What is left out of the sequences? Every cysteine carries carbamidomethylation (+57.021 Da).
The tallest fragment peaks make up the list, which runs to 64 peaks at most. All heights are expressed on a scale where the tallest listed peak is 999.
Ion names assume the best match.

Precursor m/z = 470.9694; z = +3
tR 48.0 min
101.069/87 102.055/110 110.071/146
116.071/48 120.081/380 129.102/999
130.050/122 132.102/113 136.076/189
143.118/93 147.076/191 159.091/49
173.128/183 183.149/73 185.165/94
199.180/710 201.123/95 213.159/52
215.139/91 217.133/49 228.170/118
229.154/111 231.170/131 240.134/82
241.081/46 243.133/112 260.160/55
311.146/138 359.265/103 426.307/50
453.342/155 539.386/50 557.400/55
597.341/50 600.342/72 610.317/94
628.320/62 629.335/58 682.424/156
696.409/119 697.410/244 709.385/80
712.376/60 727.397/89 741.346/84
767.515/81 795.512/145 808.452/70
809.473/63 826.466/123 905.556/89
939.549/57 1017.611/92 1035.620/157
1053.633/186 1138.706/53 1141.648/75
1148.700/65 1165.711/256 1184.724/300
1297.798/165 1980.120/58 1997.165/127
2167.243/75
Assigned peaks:
y1 +L	132.10
y2 +V	231.17
y3 +K	359.27
y5 +VV	557.40
y10	1184.72
y11 +I	1297.80
y2-H2O	213.16
a2	199.18
int(VVKV)	426.31
immonium E	102.06
Match: LIEEQKIVVKVL
Confidence: secure
Elemental formula: C66H119N15O18
Calculated mass: 1409.8858 Da
Bond coverage: 6 of 11
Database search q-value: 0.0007
Species: Mus musculus
Residues the ladder does not order: E3-I7

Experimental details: Organism of origin: Mus musculus. The study asks whether raised plasma GLP-1 and PYY after bariatric surgery come from changes in gut hormone production. Peptides were profiled in stomach, intestinal regions and pancreas of mice after vertical sleeve gastrectomy or sham surgery. Experimental condition: extract: 80% acetonitrile supernatant, HLB solid phase extraction, reduced and alkylated peptides. No protease digestion was performed before the peptides were measured. MS/MS acquired on Q Exactive.